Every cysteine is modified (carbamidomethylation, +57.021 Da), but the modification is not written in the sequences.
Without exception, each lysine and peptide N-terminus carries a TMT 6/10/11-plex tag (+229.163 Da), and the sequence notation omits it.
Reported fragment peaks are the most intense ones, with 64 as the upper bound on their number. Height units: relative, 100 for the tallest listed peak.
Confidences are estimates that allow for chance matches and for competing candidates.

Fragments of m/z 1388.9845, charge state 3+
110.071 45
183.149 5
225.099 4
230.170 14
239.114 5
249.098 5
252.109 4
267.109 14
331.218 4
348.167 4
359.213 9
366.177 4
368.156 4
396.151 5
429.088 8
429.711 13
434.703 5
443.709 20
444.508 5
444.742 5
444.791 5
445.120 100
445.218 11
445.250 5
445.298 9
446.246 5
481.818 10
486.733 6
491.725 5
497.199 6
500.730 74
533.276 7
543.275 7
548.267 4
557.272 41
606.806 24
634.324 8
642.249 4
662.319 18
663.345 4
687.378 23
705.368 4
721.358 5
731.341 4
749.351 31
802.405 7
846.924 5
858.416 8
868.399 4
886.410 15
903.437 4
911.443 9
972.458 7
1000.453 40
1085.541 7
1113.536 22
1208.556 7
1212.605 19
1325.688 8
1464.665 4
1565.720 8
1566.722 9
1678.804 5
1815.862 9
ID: ESSESHNIVITEHEVAQDDHLTQQYNEDRNPIST
Probability: 0.99
Modifications: only the fixed ones | Chemical formula: C171[13C]4H271N50[15N]O67 | Precursor error: -3.7 ppm | Explained intensity: 75% | Protein match: Semenogelin-2 (SEMG2, Q02383) | Location: 549-582 | Taxon: Homo sapiens | Precursor neutral mass: 4163.932 Da | Specificity: one end was not made by the enzyme | Order not shown by the fragments: T11-H13, V15-D19, Y25-E27, R29-T34
Peak labels: 110.071 imm H; 225.099 internal-SH; 230.170 whole tag; 239.114 internal-EH-CO; 249.098 internal-EH-H2O; 252.109 internal-HN; 267.109 internal-EH; 331.218 a1; 348.167 internal-HEV-H2O; 359.213 b1; 366.177 internal-HEV; 368.156 internal-TEH; 396.151 internal-EHE; 434.703 b6-H2O++; 443.709 b6++; 446.246 b2; 491.725 b7-H2O++; 497.199 internal-TEHE; 500.730 b7++; 533.276 b3; 548.267 b8-H2O++; 557.272 b8++; 606.806 b9++; 634.324 a4; 662.319 b4; 663.345 b10++; 687.378 y6; 721.358 a5; 731.341 b5-H2O; 749.351 b5; 802.405 y7; 846.924 b13++; 858.416 a6; 868.399 b6-H2O; 886.410 b6; 911.443 b14++; 972.458 a7; 1000.453 b7; 1085.541 a8; 1113.536 b8; 1208.556 y10; 1212.605 b9; 1325.688 b10; 1464.665 y12; 1565.720 y13; 1566.722 y13 iso1; 1678.804 y14; 1815.862 y15

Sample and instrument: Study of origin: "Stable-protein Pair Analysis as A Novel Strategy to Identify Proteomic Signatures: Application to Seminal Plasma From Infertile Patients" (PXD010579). The sample was prepared from Homo sapiens. Conditions of this sample: material: seminal plasma. Proteins were subjected to digestion with trypsin. How were the spectra acquired? On LTQ Orbitrap Velos, using HCD.